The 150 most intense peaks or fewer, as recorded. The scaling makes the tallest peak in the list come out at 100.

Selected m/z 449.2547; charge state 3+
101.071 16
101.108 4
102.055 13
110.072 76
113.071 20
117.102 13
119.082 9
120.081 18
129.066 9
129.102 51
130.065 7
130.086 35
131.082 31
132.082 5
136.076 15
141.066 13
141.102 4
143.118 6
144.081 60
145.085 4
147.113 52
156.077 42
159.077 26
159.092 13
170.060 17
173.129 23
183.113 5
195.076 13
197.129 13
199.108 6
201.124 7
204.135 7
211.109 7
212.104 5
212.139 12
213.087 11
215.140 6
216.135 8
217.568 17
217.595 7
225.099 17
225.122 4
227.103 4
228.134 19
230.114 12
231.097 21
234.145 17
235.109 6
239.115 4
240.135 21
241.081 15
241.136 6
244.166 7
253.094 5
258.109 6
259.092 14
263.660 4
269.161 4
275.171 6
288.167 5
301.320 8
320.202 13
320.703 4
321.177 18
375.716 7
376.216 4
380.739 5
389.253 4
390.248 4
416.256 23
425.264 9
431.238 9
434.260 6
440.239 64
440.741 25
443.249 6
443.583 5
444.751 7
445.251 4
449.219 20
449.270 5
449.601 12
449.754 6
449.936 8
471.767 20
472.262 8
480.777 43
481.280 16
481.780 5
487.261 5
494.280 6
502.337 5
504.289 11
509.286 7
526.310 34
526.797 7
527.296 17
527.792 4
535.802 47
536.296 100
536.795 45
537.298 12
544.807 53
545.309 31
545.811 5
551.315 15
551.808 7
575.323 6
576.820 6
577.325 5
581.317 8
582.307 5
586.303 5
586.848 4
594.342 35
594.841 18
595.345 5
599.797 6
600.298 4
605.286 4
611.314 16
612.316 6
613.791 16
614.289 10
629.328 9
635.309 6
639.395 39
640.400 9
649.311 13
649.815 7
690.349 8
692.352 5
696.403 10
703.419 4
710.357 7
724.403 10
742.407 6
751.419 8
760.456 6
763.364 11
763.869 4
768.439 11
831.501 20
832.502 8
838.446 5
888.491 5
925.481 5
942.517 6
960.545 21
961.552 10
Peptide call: GTVQEAGRLLSSK, 99%
Modifications: none | Chemical formula: C56H100N18O20 | Precursor mass error: +4.6 ppm | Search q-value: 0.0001 | Protein match: Ankyrin repeat and MYND domain-containing protein 2 (Ankmy2, Q3TPE9) | Order not fixed by the main ion series: G1-T2, G7-L9
Ions assigned: y1 at 147.113, y2 at 234.145, y3 at 321.177, y4 at 434.260, y7 2+ at 380.739, y8 at 831.501, y8 2+ at 416.256, y9 at 960.545, y9 2+ at 480.777, y10 2+ at 544.807, y11 2+ at 594.342, b2 at 159.077, y1-H2O at 129.102, y1-NH3 at 130.086, y2-H2O at 216.135, y9-H2O 2+ at 471.767, y9-NH3 2+ at 472.262, y10-H2O 2+ at 535.802, y10-NH3 2+ at 536.296, b2-H2O at 141.066, b3-H2O at 240.135, b10-H2O 2+ at 504.289, a2 at 131.082, parent-H2O 3+ at 443.249, EAG internal at 258.109, imm Q at 101.071, imm K at 101.108, imm E at 102.055, b3-H2O M+1 at 241.136, parent-H2O 3+ M+1 at 443.583, y9 2+ M+1 at 481.280, y9 2+ M+2 at 481.780, y10-NH3 2+ M+1 at 536.795, y10-NH3 2+ M+2 at 537.298, y10 2+ M+1 at 545.309, y10 2+ M+2 at 545.811, y11 2+ M+1 at 594.841, y11 2+ M+2 at 595.345, y8 M+1 at 832.502, y9 M+1 at 961.552

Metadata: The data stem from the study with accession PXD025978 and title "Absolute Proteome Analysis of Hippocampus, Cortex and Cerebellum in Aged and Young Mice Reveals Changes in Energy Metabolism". Source organism: Mus musculus. Recorded for this sample: strain: C57BL/10J; extract: SDS lysate, MED FASP LysC and trypsin digest. Enzyme: trypsin. Mass spectrometer: Q Exactive HF. Fragmentation method: HCD.